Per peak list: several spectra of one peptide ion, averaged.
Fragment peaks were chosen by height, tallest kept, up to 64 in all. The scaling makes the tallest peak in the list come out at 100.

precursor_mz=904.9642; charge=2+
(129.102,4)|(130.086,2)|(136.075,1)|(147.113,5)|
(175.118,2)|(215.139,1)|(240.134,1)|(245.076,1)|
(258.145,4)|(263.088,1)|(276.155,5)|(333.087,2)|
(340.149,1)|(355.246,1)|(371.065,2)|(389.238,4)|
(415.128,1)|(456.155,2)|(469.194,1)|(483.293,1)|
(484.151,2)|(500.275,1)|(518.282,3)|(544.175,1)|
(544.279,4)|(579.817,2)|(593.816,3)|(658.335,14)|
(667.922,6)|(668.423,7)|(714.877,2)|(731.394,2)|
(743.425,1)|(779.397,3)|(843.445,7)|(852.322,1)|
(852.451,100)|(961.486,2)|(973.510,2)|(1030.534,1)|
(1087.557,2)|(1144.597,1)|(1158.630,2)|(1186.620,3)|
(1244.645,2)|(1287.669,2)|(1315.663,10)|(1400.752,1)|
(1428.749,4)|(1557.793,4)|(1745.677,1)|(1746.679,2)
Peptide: RVVFM[Carbamidomethyl]ASTEGGVEIEK
Estimated probability: 0.85
PTMs: carbamidomethylation on M5; Chemical formula: C78H129N21O26S; Monoisotopic mass: 1807.9138 Da; Share of listed intensity explained: 13%; Source protein: Succinate--CoA ligase [ADP-forming] subunit beta (sucC, P0A836); Location: 120-135; Species: Escherichia coli; Order not shown by the fragments: R1-V3, F4-S7, T8-E9, G10-V12
Annotated peaks: 129.102 -> y1-H2O+ | 130.086 -> y1-NH3+ | 147.113 -> y1+ | 258.145 -> y2-H2O+ | 276.155 -> y2+ | 355.246 -> b3+ | 389.238 -> y3+ | 500.275 -> y4-H2O+ | 518.282 -> y4+ | 731.394 -> y7+ | 961.486 -> y9+

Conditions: Material from Escherichia coli was analysed. Tandem mass spectra were obtained by HCD.